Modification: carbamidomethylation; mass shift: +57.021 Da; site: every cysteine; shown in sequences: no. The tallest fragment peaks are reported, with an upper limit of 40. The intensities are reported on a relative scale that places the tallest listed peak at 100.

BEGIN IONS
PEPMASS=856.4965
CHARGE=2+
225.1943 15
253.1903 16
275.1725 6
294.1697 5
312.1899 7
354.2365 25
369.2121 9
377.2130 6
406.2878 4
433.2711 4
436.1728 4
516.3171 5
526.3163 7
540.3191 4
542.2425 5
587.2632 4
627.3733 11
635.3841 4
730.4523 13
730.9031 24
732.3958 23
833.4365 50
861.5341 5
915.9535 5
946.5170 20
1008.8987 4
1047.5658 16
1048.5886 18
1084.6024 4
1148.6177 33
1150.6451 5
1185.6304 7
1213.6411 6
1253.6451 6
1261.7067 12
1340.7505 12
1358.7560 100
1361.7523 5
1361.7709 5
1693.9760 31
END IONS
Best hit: (+26)-LLTPITTLTSEQIQK
Certainty: 85%
PTMs: an acetaldehyde adduct on the N-terminus | Monoisotopic mass: 1710.9768 Da | Protein: Collagen alpha-3(VI) chain (COL6A3, P12111) | Neutral mass: 1710.978 Da | Order taken from the database: L1-L2, S10-E11, Q12-I13, Q14-K15
Annotated peaks: 225.1943: a2; 253.1903: b2; 275.1725: y2; 312.1899: int LTP; 354.2365: b3; 516.3171: y4; 627.3733: int PITTLT; 732.3958: y6; 833.4365: y7; 861.5341: b8-H2O; 946.5170: y8; 1047.5658: y9; 1148.6177: y10; 1261.7067: y11; 1340.7505: y12-H2O; 1358.7560: y12

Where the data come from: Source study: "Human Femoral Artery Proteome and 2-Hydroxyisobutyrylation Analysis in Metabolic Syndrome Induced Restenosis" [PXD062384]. The material is from Homo sapiens. Digestion protease: trypsin. Measurements were performed with timsTOF Pro as the instrument. The peak lists were processed by MaxQuant, which moves fragments of known charge to their 1+ m/z.